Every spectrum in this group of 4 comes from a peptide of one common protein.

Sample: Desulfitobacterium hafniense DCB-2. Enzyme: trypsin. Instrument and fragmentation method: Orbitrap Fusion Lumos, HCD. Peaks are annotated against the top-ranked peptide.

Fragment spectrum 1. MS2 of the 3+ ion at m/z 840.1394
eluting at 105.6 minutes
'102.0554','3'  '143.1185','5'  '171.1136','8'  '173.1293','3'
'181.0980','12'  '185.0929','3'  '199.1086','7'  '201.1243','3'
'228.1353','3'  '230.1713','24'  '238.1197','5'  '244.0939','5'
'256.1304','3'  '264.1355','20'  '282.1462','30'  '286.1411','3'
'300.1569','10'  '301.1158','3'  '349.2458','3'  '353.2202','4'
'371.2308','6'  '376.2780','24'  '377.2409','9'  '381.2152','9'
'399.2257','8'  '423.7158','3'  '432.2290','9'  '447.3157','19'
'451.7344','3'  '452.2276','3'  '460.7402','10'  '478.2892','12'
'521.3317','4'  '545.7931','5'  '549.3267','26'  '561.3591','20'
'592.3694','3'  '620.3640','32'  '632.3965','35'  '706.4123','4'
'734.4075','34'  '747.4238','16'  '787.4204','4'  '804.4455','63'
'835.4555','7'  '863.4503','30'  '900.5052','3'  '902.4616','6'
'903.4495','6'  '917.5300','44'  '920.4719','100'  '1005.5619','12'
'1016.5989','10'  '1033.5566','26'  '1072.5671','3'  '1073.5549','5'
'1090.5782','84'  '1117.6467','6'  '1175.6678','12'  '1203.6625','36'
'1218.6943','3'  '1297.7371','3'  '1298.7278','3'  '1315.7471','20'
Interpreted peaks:
  376.2780 y1 +K[TMT6plex]
  447.3157 y2 +A
  561.3591 y3 +N
  632.3965 y4 +A
  747.4238 y5 +D
  804.4455 y6 +G
  917.5300 y7 +I
  1016.5989 y8 +V
  1117.6467 y9 +T
  1218.6943 y10 +T
  1315.7471 y11 +P
  377.2409 b1 +[TMT6plex]-F
  478.2892 b2 +T
  549.3267 b3 +A
  620.3640 b4 +A
  734.4075 b5 +N
  863.4503 b6 +E
  920.4719 b7 +G
  1033.5566 b8 +I
  1090.5782 b9 +G
  1203.6625 b10 +L
  787.4204 y6-17
  900.5052 y7-17
  1297.7371 y11-18
  1298.7278 y11-17
  706.4123 y12-17^2
  902.4616 b7-18
  903.4495 b7-17
  1072.5671 b9-18
  1073.5549 b9-17
  349.2458 a1
  521.3317 a3
  592.3694 a4
  835.4555 a6
  1005.5619 a8
  1175.6678 a10
  143.1185 internal GI-28
  171.1136 internal GI
  173.1293 internal TV-28
  181.0980 internal PT-18
  199.1086 internal PT
  201.1243 internal TV
  228.1353 internal GIG
  244.0939 internal NE
  282.1462 internal EGI-18
  286.1411 internal IGD
  300.1569 internal EGI
  301.1158 internal NEG
  371.2308 internal TVIG
  399.2257 internal PTTV
  102.0554 Imm-E
  230.1713 whole tag
Proposed peptide: [TMT6plex]-FTAANEGIGLPTTVIGDANAK[TMT6plex]
Estimated probability: 0.99

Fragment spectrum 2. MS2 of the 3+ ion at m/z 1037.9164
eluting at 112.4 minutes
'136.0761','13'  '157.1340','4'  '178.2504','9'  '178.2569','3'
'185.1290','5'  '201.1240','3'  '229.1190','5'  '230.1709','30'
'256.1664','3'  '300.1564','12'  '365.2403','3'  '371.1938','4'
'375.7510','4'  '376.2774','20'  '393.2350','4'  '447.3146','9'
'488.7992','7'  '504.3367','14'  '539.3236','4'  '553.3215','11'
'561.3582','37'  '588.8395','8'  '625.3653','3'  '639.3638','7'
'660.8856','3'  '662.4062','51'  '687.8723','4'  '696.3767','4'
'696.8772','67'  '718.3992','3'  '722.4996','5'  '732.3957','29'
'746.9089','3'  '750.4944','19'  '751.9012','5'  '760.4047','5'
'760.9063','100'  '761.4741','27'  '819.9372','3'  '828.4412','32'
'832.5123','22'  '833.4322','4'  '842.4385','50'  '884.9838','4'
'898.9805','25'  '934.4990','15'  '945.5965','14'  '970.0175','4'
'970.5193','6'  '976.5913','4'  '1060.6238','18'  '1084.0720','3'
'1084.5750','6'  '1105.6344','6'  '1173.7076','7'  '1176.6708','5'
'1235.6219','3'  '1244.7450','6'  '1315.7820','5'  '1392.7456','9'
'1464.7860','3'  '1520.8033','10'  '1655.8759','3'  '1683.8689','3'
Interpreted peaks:
  376.2774 y1 +K[TMT6plex]
  447.3146 y2 +A
  504.3367 y3 +G
  561.3582 y4 +G
  662.4062 y5 +T
  761.4741 y6 +V
  832.5123 y7 +A
  945.5965 y8 +L
  1060.6238 y9 +D
  1173.7076 y10 +I
  1244.7450 y11 +A
  1315.7820 y12 +A
  393.2350 b1 +[TMT6plex]-Y
  750.4944 b2 +K[TMT6plex]
  375.7510 b2^2
  976.5913 b4 +PE
  488.7992 b4^2
  1105.6344 b5 +E
  553.3215 b5^2
  1176.6708 b6 +A
  588.8395 b6^2
  639.3638 b7^2 +T
  1392.7456 b8 +D
  696.8772 b8^2
  732.3957 b9^2 +A
  1520.8033 b10 +G
  760.9063 b10^2
  1683.8689 b11 +Y
  842.4385 b11^2
  898.9805 b12^2 +L
  934.4990 b13^2 +A
  970.0175 b14^2 +A
  1084.0720 b16^2 +ID
  687.8723 b8-18^2
  751.9012 b10-18^2
  833.4322 b11-18^2
  365.2403 a1
  722.4996 a2
  1655.8759 a11
  157.1340 internal LA-28
  185.1290 internal LA
  201.1240 internal VT
  229.1190 internal ID
  256.1664 internal LAA
  300.1564 internal AID
  371.1938 internal AAID
  136.0761 Imm-Y
  230.1709 whole tag
  970.5193 b14^2 iso1
  1084.5750 b16^2 iso1
Proposed peptide: [TMT6plex]-YK[TMT6plex]PEEATDAGYLAAIDLAVTGGAK[TMT6plex]
Estimated probability: 0.99

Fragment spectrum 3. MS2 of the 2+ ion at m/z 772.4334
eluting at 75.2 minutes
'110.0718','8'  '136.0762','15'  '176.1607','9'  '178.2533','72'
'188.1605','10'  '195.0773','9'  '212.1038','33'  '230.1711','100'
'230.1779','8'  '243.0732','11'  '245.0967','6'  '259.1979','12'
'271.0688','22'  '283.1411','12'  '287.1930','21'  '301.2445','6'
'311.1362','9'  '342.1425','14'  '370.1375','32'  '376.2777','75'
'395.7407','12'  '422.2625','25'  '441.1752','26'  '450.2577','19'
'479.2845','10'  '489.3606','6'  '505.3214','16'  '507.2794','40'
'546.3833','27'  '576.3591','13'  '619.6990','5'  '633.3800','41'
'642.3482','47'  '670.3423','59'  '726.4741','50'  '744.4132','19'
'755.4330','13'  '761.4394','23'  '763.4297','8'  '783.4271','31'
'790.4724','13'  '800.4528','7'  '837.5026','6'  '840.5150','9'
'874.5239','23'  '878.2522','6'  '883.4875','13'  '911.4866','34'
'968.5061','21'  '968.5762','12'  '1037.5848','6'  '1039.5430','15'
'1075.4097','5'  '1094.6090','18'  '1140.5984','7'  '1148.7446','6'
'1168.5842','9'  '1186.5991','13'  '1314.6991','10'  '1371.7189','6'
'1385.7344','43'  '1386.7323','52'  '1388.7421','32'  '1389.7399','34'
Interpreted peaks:
  376.2777 y1 +K[TMT6plex]
  505.3214 y2 +E
  576.3591 y3 +A
  633.3800 y4 +G
  761.4394 y5 +Q
  874.5239 y6 +L
  1037.5848 y7 +Y
  1094.6090 y8 +G
  287.1930 b1 +[TMT6plex]-G
  450.2577 b2 +Y
  507.2794 b3 +G
  670.3423 b4 +Y
  783.4271 b5 +L
  911.4866 b6 +Q
  968.5061 b7 +G
  1039.5430 b8 +A
  1168.5842 b9 +E
  744.4132 y5-17
  259.1979 a1
  422.2625 a2
  479.2845 a3
  642.3482 a4
  755.4330 a5
  883.4875 a6
  1140.5984 a9
  763.4297 parent-18^2
  136.0762 Imm-Y
  230.1711 whole tag
Proposed peptide: [TMT6plex]-GYGYLQGAEK[TMT6plex]
Estimated probability: 0.99

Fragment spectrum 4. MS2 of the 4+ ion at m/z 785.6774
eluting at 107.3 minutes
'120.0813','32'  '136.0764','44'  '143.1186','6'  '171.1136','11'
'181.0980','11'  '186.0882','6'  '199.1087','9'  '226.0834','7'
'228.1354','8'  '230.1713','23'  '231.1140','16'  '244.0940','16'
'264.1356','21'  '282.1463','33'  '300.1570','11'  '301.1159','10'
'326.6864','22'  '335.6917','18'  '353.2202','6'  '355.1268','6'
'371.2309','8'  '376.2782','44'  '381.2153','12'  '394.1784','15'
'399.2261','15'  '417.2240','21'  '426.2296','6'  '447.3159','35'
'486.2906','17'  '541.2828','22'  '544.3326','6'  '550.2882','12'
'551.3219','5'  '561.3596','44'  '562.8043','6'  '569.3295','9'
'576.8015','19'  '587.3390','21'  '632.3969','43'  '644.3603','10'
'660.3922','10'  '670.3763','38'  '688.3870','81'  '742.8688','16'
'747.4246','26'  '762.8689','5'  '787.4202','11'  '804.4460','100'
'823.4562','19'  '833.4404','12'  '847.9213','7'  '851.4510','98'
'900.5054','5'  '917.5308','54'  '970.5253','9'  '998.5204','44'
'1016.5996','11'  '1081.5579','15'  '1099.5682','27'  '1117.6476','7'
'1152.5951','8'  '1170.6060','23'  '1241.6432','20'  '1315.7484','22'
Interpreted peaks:
  376.2782 y1 +K[TMT6plex]
  447.3159 y2 +A
  561.3596 y3 +N
  632.3969 y4 +A
  747.4246 y5 +D
  804.4460 y6 +G
  917.5308 y7 +I
  1016.5996 y8 +V
  1117.6476 y9 +T
  1315.7484 y11 +PT
  486.2906 b3 +[TMT6plex]-AGQ
  587.3390 b4 +T
  688.3870 b5 +T
  851.4510 b6 +Y
  998.5204 b7 +F
  1099.5682 b8 +T
  1170.6060 b9 +A
  1241.6432 b10 +A
  544.3326 y3-17
  787.4202 y6-17
  900.5054 y7-17
  569.3295 b4-18
  670.3763 b5-18
  833.4404 b6-18
  1081.5579 b8-18
  1152.5951 b9-18
  660.3922 a5
  823.4562 a6
  970.5253 a7
  143.1186 internal GI-28
  171.1136 internal GI
  181.0980 internal PT-18
  186.0882 internal GQ
  199.1087 internal PT
  226.0834 internal NE-18
  228.1354 internal GIG
  244.0940 internal NE
  282.1463 internal EGI-18
  300.1570 internal EGI
  301.1159 internal NEG
  371.2309 internal TVIG
  399.2261 internal PTTV
  120.0813 Imm-F
  136.0764 Imm-Y
  230.1713 whole tag
Proposed peptide: [TMT6plex]-AGQTTYFTAANEGIGLPTTVIGDANAK[TMT6plex]
Estimated probability: 0.99

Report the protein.
Basic membrane lipoprotein (Dhaf_2259, B8FSS9).

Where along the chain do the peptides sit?
YKPEEATDAGYLAAIDLAVTGGAK (82-105), GYGYLQGAEK (192-201), AGQTTYFTAANEGIGLPTTVIGDANAK (309-335), FTAANEGIGLPTTVIGDANAK (315-335).

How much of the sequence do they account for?
61 of 394 amino acid residues (15%).